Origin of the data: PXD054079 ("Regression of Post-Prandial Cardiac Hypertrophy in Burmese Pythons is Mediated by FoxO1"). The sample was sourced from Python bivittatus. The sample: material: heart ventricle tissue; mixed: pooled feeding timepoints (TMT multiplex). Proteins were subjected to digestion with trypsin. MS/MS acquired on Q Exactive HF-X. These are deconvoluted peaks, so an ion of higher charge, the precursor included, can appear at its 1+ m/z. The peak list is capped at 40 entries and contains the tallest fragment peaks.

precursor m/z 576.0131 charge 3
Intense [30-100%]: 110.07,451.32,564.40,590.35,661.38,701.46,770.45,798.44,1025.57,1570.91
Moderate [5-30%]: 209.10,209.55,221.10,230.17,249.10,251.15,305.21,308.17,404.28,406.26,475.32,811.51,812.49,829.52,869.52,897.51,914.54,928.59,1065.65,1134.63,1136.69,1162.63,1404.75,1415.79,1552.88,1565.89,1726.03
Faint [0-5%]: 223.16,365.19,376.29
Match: (+304.21)-VADAHVQHLK(+304.21)
Reliability: 0.99
Modifications: a TMTpro tag on the N-terminus and a TMTpro tag on K10
Elemental formula: C65[13C]14H130N18[15N]4O20
Theoretical neutral mass: 1725.0183 Da
Precursor error: -0.5 ppm
Explained intensity: 86%
Bond coverage: 9 of 9
Protein: Histidine-rich glycoprotein (LOC112542593, A0A9F5JE70)
Location: 60-69
Taxon: Python bivittatus
Peak identities:
m/z 110.07: imm(H)
m/z 209.10: int. AH
m/z 223.16: int. HL-CO
m/z 251.15: int. HL
m/z 305.21: cleaved tag
m/z 308.17: int. AHV
m/z 365.19: int. HVQ
m/z 376.29: a1
m/z 404.28: b1
m/z 451.32: y1
m/z 475.32: b2
m/z 564.40: y2
m/z 590.35: b3
m/z 661.38: b4
m/z 701.46: y3
m/z 770.45: a5
m/z 798.44: b5
m/z 811.51: y4-H2O
m/z 812.49: y4-NH3
m/z 829.52: y4
m/z 869.52: a6
m/z 897.51: b6
m/z 928.59: y5
m/z 1025.57: b7
m/z 1065.65: y6
m/z 1134.63: a8
m/z 1136.69: y7
m/z 1162.63: b8
m/z 1726.03: prec